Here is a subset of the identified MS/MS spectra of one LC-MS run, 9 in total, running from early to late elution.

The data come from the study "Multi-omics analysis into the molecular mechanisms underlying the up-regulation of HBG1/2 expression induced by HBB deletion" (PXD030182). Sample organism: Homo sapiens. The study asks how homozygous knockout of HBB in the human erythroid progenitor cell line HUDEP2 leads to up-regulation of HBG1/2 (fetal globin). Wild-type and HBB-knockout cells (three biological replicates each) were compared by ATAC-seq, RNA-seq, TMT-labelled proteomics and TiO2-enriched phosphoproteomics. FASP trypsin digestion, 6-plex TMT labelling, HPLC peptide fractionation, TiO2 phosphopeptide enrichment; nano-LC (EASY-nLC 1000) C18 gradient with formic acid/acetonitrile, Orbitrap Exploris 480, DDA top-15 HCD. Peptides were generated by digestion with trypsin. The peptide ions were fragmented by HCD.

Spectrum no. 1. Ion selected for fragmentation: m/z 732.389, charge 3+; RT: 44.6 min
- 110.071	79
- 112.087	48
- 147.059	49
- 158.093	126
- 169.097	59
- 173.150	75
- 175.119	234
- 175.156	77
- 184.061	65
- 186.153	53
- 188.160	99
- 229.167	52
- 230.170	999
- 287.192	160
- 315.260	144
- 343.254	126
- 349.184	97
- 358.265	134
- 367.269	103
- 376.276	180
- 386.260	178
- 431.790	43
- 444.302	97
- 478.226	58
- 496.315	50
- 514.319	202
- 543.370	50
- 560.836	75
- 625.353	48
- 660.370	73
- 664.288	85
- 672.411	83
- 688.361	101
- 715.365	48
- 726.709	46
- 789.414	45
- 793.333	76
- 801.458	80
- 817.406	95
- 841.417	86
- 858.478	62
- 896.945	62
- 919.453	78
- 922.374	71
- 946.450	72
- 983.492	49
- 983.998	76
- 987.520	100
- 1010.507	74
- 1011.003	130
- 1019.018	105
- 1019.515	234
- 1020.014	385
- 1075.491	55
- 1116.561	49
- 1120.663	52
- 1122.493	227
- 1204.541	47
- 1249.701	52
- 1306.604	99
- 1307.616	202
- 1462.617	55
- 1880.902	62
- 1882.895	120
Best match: [+229.1629]-GVQC[+71.0371]EEEEEEK[+229.1629]K[+229.1629]
Confidence: 90%
Fragment matches: 230.17 (cleaved tag) | 287.19 (b1) | 358.27 (a2) | 367.27 (y2++) | 376.28 (y1) | 386.26 (b2) | 431.79 (y3++) | 496.32 (y4++) | 514.32 (b3) | 560.84 (y5++) | 625.35 (y6++) | 660.37 (a4) | 688.36 (b4) | 726.71 (precursor-NH3+++) | 789.41 (a5) | 817.41 (b5) | 841.42 (y9++) | 896.95 (y10-NH3++) | 946.45 (b6) | 1075.49 (b7) | 1120.66 (y5) | 1204.54 (b8) | 1249.70 (y6) | 1462.62 (b10)
Looks chimeric with: [+229.1629]-ITVEEGEESSR, charge 2, m/z 732.87; its peaks: 175.12 (y1) | 349.18 (y3) | 444.30 (b2) | 478.23 (y4) | 543.37 (b3) | 664.29 (y6) | 672.41 (b4) | 793.33 (y7) | 801.46 (b5) | 858.48 (b6) | 922.37 (y8) | 987.52 (b7) | 1116.56 (b8) | 1122.49 (y10)

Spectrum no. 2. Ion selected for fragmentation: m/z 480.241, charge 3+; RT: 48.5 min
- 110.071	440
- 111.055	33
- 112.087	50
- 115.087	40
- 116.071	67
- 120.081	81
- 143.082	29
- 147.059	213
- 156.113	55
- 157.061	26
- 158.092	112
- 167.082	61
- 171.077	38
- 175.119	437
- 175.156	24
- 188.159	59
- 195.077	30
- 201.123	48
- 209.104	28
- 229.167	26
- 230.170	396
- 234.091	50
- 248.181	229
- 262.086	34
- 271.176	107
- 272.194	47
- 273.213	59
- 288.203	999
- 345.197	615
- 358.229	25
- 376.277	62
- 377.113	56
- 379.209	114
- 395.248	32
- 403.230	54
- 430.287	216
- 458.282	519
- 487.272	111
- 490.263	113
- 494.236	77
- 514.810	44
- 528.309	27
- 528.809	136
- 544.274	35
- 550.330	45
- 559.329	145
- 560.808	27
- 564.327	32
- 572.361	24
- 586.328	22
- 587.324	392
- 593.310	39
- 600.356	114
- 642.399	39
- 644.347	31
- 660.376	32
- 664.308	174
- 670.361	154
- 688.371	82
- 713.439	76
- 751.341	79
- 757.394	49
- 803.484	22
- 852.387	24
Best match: [+229.1629]-DLETSC[+71.0371]SDIR
Confidence: 90%
Fragment matches: 112.09 (Imm-R-NH3) | 158.09 (y1-NH3) | 175.12 (y1) | 230.17 (cleaved tag) | 234.09 (internal SC[+71.0371]-CO) | 262.09 (internal SC[+71.0371]) | 271.18 (y2-NH3) | 288.20 (y2) | 345.20 (b1) | 377.11 (internal C[+71.0371]SD) | 403.23 (y3) | 430.29 (a2) | 458.28 (b2) | 490.26 (y4) | 559.33 (a3) | 587.32 (b3) | 660.38 (a4) | 664.31 (y5) | 670.36 (b4-H2O) | 688.37 (b4) | 751.34 (y6) | 757.39 (b5-H2O) | 852.39 (y7)

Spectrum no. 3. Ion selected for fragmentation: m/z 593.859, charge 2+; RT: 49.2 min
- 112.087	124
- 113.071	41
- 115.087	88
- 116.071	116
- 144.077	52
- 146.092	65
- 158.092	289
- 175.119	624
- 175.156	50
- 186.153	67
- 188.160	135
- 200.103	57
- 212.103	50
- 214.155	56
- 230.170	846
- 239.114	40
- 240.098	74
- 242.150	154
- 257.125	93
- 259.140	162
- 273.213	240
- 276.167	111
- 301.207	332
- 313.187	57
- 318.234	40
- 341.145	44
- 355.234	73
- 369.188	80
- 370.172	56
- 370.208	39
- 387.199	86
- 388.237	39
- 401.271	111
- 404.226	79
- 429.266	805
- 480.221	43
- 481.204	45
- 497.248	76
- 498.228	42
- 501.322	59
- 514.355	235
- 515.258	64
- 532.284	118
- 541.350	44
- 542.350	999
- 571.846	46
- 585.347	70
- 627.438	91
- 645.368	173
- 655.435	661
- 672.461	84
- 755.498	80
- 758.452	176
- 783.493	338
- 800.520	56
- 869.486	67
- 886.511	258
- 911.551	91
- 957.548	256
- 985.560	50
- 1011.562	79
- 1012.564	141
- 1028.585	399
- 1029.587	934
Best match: [+229.1629]-AQLLQQTR
Confidence: 99%
Modified residues: a TMT 6/10/11-plex tag on the N-terminus
Calculated mass: 1185.7033 Da
Share of listed intensity explained: 69%
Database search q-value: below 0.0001
Order not fixed by the main ion series: none
Fragment matches: 112.09 (Imm-R-NH3) | 158.09 (y1-NH3) | 175.12 (y1) | 214.16 (internal QL-CO) | 230.17 (cleaved tag) | 242.15 (internal QL) | 257.13 (internal QQ) | 259.14 (y2-NH3) | 273.21 (a1) | 276.17 (y2) | 301.21 (b1) | 355.23 (internal QLL) | 370.21 (internal LQQ) | 387.20 (y3-NH3) | 401.27 (a2) | 404.23 (y3) | 429.27 (b2) | 514.36 (a3) | 515.26 (y4-NH3) | 532.28 (y4) | 542.35 (b3) | 585.35 (precursor-NH3++) | 627.44 (a4) | 645.37 (y5) | 655.44 (b4) | 755.50 (a5) | 758.45 (y6) | 783.49 (b5) | 869.49 (y7-NH3) | 886.51 (y7) | 911.55 (b6)

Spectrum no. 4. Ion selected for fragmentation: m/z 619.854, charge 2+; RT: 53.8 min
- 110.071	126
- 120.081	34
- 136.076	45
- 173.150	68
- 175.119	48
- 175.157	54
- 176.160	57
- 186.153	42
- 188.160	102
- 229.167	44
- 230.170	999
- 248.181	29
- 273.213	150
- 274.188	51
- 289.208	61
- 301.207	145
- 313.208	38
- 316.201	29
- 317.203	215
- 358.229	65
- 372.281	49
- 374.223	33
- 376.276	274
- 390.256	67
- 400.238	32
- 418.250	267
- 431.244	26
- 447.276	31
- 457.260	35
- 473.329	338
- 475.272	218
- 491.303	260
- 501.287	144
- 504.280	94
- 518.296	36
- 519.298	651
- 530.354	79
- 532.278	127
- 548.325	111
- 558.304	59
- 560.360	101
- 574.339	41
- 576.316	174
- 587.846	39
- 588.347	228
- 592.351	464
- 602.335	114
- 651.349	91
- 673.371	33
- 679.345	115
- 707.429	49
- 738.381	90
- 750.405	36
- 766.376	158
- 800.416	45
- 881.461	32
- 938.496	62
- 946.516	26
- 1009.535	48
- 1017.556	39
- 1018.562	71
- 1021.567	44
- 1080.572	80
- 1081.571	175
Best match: [+229.1629]-AGC[+71.0371]FSPK[+229.1629]
Confidence: 90%
Fragment matches: 120.08 (Imm-F) | 230.17 (cleaved tag) | 273.21 (a1) | 301.21 (b1) | 358.23 (b2) | 376.28 (y1) | 473.33 (y2) | 504.28 (a3) | 532.28 (b3) | 560.36 (y3) | 651.35 (a4) | 679.35 (b4) | 707.43 (y4) | 738.38 (a5) | 766.38 (b5) | 938.50 (y6)

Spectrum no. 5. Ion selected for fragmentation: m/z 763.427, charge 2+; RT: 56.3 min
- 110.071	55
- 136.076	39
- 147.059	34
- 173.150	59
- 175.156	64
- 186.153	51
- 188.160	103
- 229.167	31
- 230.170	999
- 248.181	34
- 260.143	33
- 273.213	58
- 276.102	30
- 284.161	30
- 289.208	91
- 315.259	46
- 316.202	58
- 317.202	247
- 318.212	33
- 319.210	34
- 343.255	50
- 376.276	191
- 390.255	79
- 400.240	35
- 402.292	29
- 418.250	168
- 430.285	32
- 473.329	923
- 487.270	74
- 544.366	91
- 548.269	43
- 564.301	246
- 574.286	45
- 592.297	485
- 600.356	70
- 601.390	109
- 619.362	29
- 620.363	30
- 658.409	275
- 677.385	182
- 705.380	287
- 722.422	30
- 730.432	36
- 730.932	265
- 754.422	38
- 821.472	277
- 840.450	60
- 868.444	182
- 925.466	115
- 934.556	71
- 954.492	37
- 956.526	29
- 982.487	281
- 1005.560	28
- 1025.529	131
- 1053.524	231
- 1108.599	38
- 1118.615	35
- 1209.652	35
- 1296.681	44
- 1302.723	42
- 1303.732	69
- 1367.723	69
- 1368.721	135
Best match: [+229.1629]-STC[+71.0371]IYGGAPK[+229.1629]
Confidence: 90%
Fragment matches: 136.08 (Imm-Y) | 230.17 (cleaved tag) | 276.10 (internal TC[+71.0371]) | 289.21 (a1) | 317.20 (b1) | 376.28 (y1) | 390.26 (a2) | 400.24 (b2-H2O) | 418.25 (b2) | 473.33 (y2) | 544.37 (y3) | 564.30 (a3) | 574.29 (b3-H2O) | 592.30 (b3) | 601.39 (y4) | 658.41 (y5) | 677.39 (a4) | 705.38 (b4) | 754.42 (precursor-H2O++) | 821.47 (y6) | 840.45 (a5) | 868.44 (b5) | 925.47 (b6) | 934.56 (y7) | 954.49 (a7) | 982.49 (b7) | 1025.53 (a8) | 1053.52 (b8) | 1108.60 (y8) | 1209.65 (y9)

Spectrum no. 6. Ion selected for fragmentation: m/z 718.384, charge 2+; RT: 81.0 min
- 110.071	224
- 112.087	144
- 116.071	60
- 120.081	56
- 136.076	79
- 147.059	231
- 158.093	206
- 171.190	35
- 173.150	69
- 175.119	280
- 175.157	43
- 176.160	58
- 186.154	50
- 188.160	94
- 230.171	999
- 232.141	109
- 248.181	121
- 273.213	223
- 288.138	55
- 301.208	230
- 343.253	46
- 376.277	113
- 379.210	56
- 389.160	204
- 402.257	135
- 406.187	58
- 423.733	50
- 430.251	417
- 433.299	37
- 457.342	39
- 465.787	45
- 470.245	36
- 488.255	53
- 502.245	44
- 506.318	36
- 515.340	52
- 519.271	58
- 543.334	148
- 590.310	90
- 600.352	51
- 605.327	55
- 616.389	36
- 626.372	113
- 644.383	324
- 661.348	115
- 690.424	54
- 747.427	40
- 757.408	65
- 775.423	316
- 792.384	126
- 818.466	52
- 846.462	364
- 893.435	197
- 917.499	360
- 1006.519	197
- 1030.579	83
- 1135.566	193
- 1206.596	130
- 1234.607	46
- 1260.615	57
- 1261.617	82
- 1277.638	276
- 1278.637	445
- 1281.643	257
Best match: [+229.1629]-AELTMAALC[+71.0371]GR
Confidence: 90%
Fragment matches: 112.09 (Imm-R-NH3) | 158.09 (y1-NH3) | 175.12 (y1) | 230.17 (cleaved tag) | 232.14 (y2) | 273.21 (a1) | 288.14 (internal LC[+71.0371]) | 301.21 (b1) | 389.16 (y3-NH3) | 402.26 (a2) | 406.19 (y3) | 430.25 (b2) | 502.25 (y4-NH3) | 515.34 (a3) | 519.27 (y4) | 543.33 (b3) | 590.31 (y5) | 616.39 (a4) | 626.37 (b4-H2O) | 644.38 (b4) | 661.35 (y6) | 747.43 (a5) | 757.41 (b5-H2O) | 775.42 (b5) | 792.38 (y7) | 818.47 (a6) | 846.46 (b6) | 893.44 (y8) | 917.50 (b7) | 1006.52 (y9) | 1030.58 (b8) | 1135.57 (y10)

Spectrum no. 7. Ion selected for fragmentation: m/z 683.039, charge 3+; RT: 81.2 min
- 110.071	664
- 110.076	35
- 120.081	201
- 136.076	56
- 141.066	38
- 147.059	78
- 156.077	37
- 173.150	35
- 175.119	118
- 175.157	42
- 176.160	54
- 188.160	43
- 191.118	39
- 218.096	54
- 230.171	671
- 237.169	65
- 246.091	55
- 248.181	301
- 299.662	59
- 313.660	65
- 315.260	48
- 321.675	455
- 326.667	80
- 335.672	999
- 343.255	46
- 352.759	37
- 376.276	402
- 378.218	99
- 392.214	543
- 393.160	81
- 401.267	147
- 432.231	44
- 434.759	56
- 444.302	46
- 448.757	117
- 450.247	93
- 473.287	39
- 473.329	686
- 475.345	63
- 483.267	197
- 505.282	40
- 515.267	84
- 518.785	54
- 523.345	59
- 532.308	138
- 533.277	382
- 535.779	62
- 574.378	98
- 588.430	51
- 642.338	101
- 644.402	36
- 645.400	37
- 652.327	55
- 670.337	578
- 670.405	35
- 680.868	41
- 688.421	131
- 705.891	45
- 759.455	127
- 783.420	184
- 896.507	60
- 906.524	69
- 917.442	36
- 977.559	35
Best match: [+229.1629]-DSTHLIC[+71.0371]AFANTPK[+229.1629]
Confidence: 90%
Fragment matches: 110.07 (Imm-H) | 120.08 (Imm-F) | 218.10 (internal C[+71.0371]A-CO) | 230.17 (cleaved tag) | 237.17 (y2++) | 246.09 (internal C[+71.0371]A) | 326.67 (b4-H2O++) | 335.67 (b4++) | 376.28 (y1) | 392.21 (b5++) | 393.16 (internal C[+71.0371]AF) | 432.23 (b2) | 448.76 (b6++) | 473.33 (y2) | 505.28 (a3) | 515.27 (b3-H2O) | 533.28 (b3) | 535.78 (b7++) | 574.38 (y3) | 642.34 (a4) | 652.33 (b4-H2O) | 670.34 (b4) | 670.41 (y4-H2O) | 688.42 (y4) | 759.46 (y5) | 783.42 (b5) | 896.51 (b6) | 906.52 (y6) | 977.56 (y7)

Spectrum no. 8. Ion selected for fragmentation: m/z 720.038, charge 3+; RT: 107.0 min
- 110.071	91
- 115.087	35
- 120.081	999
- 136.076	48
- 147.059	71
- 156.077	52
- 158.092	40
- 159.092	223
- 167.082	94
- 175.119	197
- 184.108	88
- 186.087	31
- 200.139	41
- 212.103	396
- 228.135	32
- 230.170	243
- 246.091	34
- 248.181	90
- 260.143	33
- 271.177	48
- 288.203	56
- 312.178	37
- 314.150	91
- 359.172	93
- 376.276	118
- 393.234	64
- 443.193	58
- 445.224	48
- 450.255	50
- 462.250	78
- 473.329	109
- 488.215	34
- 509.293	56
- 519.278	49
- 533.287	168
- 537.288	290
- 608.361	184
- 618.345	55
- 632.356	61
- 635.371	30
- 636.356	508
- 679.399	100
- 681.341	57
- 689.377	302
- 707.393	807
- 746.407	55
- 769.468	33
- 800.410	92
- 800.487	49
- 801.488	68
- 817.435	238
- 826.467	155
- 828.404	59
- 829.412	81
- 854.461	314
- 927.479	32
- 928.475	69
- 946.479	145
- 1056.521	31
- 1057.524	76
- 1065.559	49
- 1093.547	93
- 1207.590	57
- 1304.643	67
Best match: [+229.1629]-YGSVAFPNFEQGVAC[+71.0371]LR
Confidence: 90%
Fragment matches: 120.08 (Imm-F) | 136.08 (Imm-Y) | 158.09 (y1-NH3) | 175.12 (y1) | 184.11 (internal PN-CO) | 186.09 (internal QG) | 212.10 (internal PN) | 228.14 (internal GVA) | 230.17 (cleaved tag) | 246.09 (internal AC[+71.0371]) | 271.18 (y2-NH3) | 288.20 (y2) | 359.17 (internal FPN) | 393.23 (b1) | 445.22 (y3-NH3) | 450.26 (b2) | 462.25 (y3) | 488.22 (internal PNFE) | 509.29 (a3) | 519.28 (b3-H2O) | 533.29 (y4) | 537.29 (b3) | 608.36 (a4) | 618.35 (b4-H2O) | 632.36 (y5) | 636.36 (b4) | 679.40 (a5) | 689.38 (y6) | 707.39 (b5) | 800.41 (y7-NH3) | 817.44 (y7) | 826.47 (a6) | 854.46 (b6) | 928.48 (y8-H2O) | 946.48 (y8) | 1065.56 (b8) | 1093.55 (y9) | 1207.59 (y10) | 1304.64 (y11)
Looks chimeric with: [+229.1629]-NSSYFVEWIPNNVK[+229.1629], charge 3, m/z 719.06; its peaks: 376.28 (y1) | 681.34 (b4) | 800.49 (y5) | 927.48 (b6) | 1056.52 (b7)

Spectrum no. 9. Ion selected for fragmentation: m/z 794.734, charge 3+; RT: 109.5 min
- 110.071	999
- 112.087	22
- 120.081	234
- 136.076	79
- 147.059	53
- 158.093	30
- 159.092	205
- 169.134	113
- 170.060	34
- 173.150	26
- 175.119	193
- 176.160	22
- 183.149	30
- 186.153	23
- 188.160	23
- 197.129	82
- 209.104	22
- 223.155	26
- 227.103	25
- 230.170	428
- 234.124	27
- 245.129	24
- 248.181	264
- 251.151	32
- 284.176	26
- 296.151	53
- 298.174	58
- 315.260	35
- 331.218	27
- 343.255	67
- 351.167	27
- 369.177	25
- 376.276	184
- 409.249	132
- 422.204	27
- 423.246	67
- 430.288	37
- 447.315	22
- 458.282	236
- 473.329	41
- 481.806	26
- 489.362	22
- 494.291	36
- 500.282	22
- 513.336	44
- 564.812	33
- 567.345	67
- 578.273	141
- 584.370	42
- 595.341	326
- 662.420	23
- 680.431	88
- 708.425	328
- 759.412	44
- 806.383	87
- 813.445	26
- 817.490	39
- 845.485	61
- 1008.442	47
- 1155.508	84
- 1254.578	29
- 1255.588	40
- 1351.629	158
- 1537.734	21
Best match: [+229.1629]-LDHLHWPVFSDLDNMASR
Confidence: 99%
Modified residues: a TMT 6/10/11-plex tag on the N-terminus
Calculated mass: 2381.1789 Da
Share of listed intensity explained: 74%
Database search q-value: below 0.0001
Order not fixed by the main ion series: S10-D11, L12-D13, N14-S17
Fragment matches: 110.07 (Imm-H) | 112.09 (Imm-R-NH3) | 120.08 (Imm-F) | 158.09 (y1-NH3) | 159.09 (Imm-W) | 169.13 (internal PV-CO) | 175.12 (y1) | 197.13 (internal PV) | 223.16 (internal HL-CO) | 230.17 (cleaved tag) | 251.15 (internal HL) | 298.17 (b3++) | 315.26 (a1) | 343.26 (b1) | 423.25 (b5++) | 430.29 (a2) | 458.28 (b2) | 564.81 (b7++) | 567.35 (a3) | 578.27 (y5) | 595.34 (b3) | 680.43 (a4) | 708.43 (b4) | 806.38 (y7) | 817.49 (a5) | 845.49 (b5) | 1008.44 (y9) | 1155.51 (y10) | 1254.58 (y11) | 1255.59 (y11 13C) | 1351.63 (y12)